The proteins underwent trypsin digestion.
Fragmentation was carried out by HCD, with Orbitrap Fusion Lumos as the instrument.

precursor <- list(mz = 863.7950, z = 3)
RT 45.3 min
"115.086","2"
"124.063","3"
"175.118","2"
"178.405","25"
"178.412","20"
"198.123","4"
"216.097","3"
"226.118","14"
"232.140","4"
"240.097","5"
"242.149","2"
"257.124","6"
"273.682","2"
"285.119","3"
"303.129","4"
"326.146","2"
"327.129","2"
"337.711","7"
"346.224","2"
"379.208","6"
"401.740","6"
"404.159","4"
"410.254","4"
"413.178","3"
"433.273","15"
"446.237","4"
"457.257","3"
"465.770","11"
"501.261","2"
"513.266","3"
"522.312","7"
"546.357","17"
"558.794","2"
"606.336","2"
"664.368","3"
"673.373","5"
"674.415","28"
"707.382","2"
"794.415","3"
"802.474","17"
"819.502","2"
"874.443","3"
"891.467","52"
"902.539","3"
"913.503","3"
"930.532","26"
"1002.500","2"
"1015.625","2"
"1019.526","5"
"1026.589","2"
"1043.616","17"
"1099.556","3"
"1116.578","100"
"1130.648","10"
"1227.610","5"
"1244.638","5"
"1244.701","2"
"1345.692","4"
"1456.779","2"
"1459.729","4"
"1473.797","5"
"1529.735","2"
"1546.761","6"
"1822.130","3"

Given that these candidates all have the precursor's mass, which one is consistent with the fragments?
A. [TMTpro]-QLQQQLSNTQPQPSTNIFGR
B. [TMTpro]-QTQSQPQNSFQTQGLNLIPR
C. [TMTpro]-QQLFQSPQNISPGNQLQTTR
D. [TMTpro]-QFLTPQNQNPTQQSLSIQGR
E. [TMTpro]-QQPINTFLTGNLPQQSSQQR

Selected: A, [TMTpro]-QLQQQLSNTQPQPSTNIFGR. Per candidate, the matched b and y ions number 24 for A, 2 for B, 4 for C, 4 for D and 3 for E.

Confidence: 0.99
Assigned peaks:
175.118 → y1
232.140 → y2
379.208 → y3
606.336 → y5
707.382 → y6
794.415 → y7
891.467 → y8
446.237 → y8++
1019.526 → y9
1116.578 → y10
558.794 → y10++
1244.638 → y11
1345.692 → y12
1459.729 → y13
1546.761 → y14
433.273 → b1
546.357 → b2
674.415 → b3
802.474 → b4
930.532 → b5
1043.616 → b6
1130.648 → b7
1244.701 → b8
1473.797 → b10
874.443 → y8-NH3
1002.500 → y9-NH3
501.261 → y9-H2O++
1099.556 → y10-NH3
1227.610 → y11-NH3
1529.735 → y14-NH3
913.503 → b5-NH3
1026.589 → b6-NH3
1456.779 → b10-NH3
902.539 → a5
1015.625 → a6
198.123 → internal-QP-CO
216.097 → internal-NT
226.118 → internal-QP
242.149 → internal-LQ
257.124 → internal-QQ
285.119 → internal-SNT-H2O
303.129 → internal-SNT
513.266 → internal-PSTNI